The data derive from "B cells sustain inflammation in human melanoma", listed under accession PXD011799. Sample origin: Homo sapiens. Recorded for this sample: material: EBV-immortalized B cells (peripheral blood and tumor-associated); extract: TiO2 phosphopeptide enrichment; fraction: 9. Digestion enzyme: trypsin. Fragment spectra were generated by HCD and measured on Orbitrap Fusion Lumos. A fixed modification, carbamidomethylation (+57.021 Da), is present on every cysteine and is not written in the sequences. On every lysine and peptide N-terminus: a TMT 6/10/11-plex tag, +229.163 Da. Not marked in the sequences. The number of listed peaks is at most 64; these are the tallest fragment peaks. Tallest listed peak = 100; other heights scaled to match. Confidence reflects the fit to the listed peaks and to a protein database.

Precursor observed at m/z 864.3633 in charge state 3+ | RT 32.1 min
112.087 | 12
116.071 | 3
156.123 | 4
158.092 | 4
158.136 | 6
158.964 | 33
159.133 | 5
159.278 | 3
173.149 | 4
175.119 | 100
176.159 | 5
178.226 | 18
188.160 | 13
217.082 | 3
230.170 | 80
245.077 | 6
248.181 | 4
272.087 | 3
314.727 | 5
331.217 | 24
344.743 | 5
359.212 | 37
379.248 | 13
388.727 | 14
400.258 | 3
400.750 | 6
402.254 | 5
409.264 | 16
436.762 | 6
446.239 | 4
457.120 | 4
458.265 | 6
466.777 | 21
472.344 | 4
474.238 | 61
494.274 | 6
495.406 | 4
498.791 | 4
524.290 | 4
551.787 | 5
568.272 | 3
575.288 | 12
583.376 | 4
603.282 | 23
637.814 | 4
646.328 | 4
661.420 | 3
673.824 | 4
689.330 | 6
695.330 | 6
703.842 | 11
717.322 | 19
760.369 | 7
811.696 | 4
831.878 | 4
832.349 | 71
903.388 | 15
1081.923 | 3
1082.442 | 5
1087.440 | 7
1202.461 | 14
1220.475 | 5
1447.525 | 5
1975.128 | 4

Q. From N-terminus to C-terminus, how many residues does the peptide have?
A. It contains 17 residues.

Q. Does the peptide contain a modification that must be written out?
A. Yes, the peptide has phosphorylation on S7.

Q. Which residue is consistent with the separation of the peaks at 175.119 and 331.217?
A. The peaks are 156.098 apart, matching arginine (R) with residue mass 156.101.

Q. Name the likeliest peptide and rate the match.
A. EDENDAS(+79.97)DDEDDDEKRR [0.99]

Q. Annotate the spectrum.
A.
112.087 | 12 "Imm-R-NH3"
116.071 | 3 "unassigned"
156.123 | 4 "unassigned"
158.092 | 4 "y1-NH3"
158.136 | 6 "unassigned"
158.964 | 33 "unassigned"
159.133 | 5 "unassigned"
159.278 | 3 "unassigned"
173.149 | 4 "unassigned"
175.119 | 100 "y1"
176.159 | 5 "unassigned"
178.226 | 18 "unassigned"
188.160 | 13 "unassigned"
217.082 | 3 "internal-DE-CO"
230.170 | 80 "intact tag"
245.077 | 6 "internal-DE"
248.181 | 4 "unassigned"
272.087 | 3 "unassigned"
314.727 | 5 "unassigned"
331.217 | 24 "y2"
344.743 | 5 "y3++"
359.212 | 37 "b1"
379.248 | 13 "unassigned"
388.727 | 14 "unassigned"
400.258 | 3 "y4-H2O++"
400.750 | 6 "y4-NH3++"
402.254 | 5 "unassigned"
409.264 | 16 "y4++"
436.762 | 6 "unassigned"
446.239 | 4 "a2"
457.120 | 4 "unassigned"
458.265 | 6 "y5-NH3++"
466.777 | 21 "y5++"
472.344 | 4 "unassigned"
474.238 | 61 "b2"
494.274 | 6 "unassigned"
495.406 | 4 "unassigned"
498.791 | 4 "unassigned"
524.290 | 4 "y6++"
551.787 | 5 "unassigned"
568.272 | 3 "unassigned"
575.288 | 12 "a3"
583.376 | 4 "unassigned"
603.282 | 23 "b3"
637.814 | 4 "y8-NH3++"
646.328 | 4 "y8++"
661.420 | 3 "unassigned"
673.824 | 4 "unassigned"
689.330 | 6 "a4"
695.330 | 6 "y9-NH3++"
703.842 | 11 "y9++"
717.322 | 19 "b4"
760.369 | 7 "unassigned"
811.696 | 4 "unassigned"
831.878 | 4 "unassigned"
832.349 | 71 "b5"
903.388 | 15 "b6"
1081.923 | 3 "unassigned"
1082.442 | 5 "unassigned"
1087.440 | 7 "b8-H3PO4"
1202.461 | 14 "b9-H3PO4"
1220.475 | 5 "unassigned"
1447.525 | 5 "unassigned"
1975.128 | 4 "unassigned"

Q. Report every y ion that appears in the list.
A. y1, y2, y3, y4, y5, y6, y8 and y9.

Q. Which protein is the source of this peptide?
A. PAX3- and PAX7-binding protein 1 (PAXBP1, Q9Y5B6), residues 256 to 272.

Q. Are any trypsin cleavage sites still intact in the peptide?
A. Yes, 2: after K15 and R16.

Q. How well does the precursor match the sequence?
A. Theory gives m/z 864.3643; the error is then -1.1 ppm.